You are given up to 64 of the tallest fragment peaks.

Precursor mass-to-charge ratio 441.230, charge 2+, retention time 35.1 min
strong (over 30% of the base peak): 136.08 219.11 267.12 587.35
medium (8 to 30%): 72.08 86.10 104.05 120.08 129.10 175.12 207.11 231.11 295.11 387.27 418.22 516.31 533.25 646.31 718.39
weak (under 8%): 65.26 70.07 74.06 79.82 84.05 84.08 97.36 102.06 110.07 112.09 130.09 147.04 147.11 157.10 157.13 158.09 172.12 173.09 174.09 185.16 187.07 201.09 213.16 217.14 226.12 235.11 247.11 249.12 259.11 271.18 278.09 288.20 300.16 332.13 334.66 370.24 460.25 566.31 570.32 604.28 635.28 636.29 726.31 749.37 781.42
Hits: {"YMAEVLR": "65%", "YMAEVIR": "35%"}
Observed mass: 880.445 Da
Ions assigned for the first candidate:
- imm V, 72.08
- imm E-H2O, 84.05
- imm L/I, 86.10
- imm E, 102.06
- imm M, 104.05
- imm R-NH3, 112.09
- imm Y, 136.08
- y1-NH3, 158.09
- internal AE-CO, 173.09
- y1, 175.12
- internal VL-CO, 185.16
- internal AE, 201.09
- internal VL, 213.16
- a2, 267.12
- y2-NH3, 271.18
- y2, 288.20
- b2, 295.11
- internal AEV, 300.16
- internal MAE, 332.13
- y3-NH3, 370.24
- y3, 387.27
- y4, 516.31
- y5-NH3, 570.32
- y5, 587.35
- y6, 718.39

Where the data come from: The origin of the sample is Paracoccus denitrificans SD1. The sample: material: cells. The digestion used trypsin. Which instrument and fragmentation? Orbitrap Exploris 480 and HCD.